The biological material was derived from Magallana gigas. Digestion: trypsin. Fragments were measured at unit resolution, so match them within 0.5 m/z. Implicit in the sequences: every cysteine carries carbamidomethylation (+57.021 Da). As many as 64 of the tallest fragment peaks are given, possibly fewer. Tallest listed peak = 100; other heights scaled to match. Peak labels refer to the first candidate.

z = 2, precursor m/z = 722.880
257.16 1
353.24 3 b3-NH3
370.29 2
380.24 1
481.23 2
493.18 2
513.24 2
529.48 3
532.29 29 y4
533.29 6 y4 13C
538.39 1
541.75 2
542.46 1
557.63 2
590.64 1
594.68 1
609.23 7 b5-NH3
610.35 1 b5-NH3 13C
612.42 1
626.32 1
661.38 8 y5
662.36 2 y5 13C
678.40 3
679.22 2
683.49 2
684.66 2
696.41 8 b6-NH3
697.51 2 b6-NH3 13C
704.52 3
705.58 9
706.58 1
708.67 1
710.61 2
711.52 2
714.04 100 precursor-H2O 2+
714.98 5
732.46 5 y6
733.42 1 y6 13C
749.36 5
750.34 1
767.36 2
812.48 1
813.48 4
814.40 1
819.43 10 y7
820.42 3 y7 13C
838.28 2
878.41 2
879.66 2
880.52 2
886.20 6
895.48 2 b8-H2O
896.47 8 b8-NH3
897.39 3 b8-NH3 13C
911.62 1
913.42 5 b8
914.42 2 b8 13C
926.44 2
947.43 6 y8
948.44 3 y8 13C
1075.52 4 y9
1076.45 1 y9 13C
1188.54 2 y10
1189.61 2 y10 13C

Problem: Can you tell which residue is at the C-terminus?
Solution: R, arginine.

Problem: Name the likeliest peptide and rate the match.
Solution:
1. QQIQQSAEPFIR (confidence 99%)

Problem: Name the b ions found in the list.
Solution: b8.